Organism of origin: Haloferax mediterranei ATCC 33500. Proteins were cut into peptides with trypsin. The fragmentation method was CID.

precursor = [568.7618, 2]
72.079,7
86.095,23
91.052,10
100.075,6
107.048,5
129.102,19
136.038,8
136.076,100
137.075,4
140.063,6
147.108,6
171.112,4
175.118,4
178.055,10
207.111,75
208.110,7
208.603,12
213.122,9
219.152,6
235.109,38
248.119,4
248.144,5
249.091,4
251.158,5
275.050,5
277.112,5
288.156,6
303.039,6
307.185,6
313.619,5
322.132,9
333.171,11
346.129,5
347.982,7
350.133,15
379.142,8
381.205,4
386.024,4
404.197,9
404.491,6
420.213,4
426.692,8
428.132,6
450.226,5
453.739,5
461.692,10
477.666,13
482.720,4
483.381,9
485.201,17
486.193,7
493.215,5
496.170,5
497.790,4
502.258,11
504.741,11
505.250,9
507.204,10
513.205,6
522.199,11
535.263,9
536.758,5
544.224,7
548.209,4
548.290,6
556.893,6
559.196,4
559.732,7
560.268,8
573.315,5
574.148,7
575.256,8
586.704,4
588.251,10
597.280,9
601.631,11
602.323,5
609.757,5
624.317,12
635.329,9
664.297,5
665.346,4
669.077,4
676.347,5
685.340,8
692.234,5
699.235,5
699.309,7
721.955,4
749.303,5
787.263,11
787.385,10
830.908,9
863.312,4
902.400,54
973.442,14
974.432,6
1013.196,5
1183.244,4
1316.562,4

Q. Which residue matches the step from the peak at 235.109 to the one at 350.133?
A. The observed gap, 115.024, agrees with the residue mass of aspartate (D), 115.027.

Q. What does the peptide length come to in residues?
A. It has 9 residues.

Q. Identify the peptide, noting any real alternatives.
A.
1. YADYWGSFK | 0.90

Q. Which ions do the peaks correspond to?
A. 129.102 [y(1)-H2O], 136.076 [imm Y], 207.111 [a(2)], 235.109 [b(2)], 350.133 [b(3)], 513.205 [b(4)], 522.199 [internal DYWG], 624.317 [y(5)], 787.385 [y(6)], 902.400 [y(7)], 973.442 [y(8)]

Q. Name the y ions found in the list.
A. y5, y6, y7 and y8.